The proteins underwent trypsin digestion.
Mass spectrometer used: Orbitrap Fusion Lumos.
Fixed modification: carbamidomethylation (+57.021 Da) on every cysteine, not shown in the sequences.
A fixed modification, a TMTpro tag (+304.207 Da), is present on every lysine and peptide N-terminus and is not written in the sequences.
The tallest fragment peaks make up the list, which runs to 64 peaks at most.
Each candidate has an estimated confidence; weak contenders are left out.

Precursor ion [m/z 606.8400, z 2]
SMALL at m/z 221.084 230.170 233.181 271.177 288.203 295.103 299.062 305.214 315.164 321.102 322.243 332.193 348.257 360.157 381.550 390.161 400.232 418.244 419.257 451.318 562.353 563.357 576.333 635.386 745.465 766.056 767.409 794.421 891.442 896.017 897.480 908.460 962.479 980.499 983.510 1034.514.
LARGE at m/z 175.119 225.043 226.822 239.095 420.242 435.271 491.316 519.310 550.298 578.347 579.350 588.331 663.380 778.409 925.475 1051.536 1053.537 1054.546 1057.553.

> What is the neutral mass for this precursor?
It comes to 1211.665 Da, via (m/z − 1.00728) × 2.

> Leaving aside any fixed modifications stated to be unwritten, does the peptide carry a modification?
The answer is no.

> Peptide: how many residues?
Length: 7 residues.

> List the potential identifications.
  NMIDFLR - 0.99

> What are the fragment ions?
175.119 = y1+, 288.203 = y2+, 435.271 = y3+, 332.193 = y5++, 794.421 = y6+, 419.257 = b1+, 550.298 = b2+, 663.380 = b3+, 778.409 = b4+, 925.475 = b5+, 271.177 = y2-NH3+, 418.244 = y3-NH3+, 635.386 = a3+, 897.480 = a5+, 360.157 = internal-MID, 305.214 = cleaved tag